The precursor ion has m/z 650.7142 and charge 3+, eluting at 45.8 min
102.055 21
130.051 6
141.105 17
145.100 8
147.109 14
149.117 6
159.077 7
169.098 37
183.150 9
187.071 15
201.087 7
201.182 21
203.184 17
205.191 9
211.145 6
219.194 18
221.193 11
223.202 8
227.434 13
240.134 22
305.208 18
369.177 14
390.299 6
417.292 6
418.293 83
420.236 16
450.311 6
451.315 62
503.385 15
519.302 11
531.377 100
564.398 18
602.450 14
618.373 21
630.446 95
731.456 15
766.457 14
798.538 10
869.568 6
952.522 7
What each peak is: 451.315 [y1] | 564.398 [y2] | 766.457 [y4] | 952.522 [y6] | 418.293 [b1] | 531.377 [b2] | 630.446 [b3] | 798.538 [b5] | 869.568 [b6] | 390.299 [a1] | 503.385 [a2] | 602.450 [a3] | 159.077 [int(EG-CO)] | 169.098 [int(PA)] | 187.071 [int(EG)] | 201.087 [int(AE)] | 240.134 [int(PAA)] | 369.177 [int(PAAE)] | 102.055 [immonium E] | 305.208 [cleaved tag]
Suggested sequence: [iTRAQ8plex]-LLVPAAEGEDSLK[iTRAQ8plex] (99%)
Modified residues: an iTRAQ 8-plex tag on the N-terminus and an iTRAQ 8-plex tag on K13
Elemental formula: C73[13C]14H148N20[15N]2O27
Calculated monoisotopic mass: 1949.1295 Da
Share of listed intensity explained: 71%
Neutral mass: 1949.121 Da

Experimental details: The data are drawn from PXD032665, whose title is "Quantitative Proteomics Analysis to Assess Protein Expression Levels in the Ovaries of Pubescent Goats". In terms of species, the sample is from Capra hircus. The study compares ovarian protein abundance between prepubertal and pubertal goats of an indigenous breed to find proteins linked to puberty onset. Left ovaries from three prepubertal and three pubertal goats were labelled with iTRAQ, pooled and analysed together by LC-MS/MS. Sample details: strain: Anhui white goat; material: ovary; itraq mix: prepubertal and pubertal ovaries. Digested with trypsin. For these measurements the instrument was Q Exactive HF.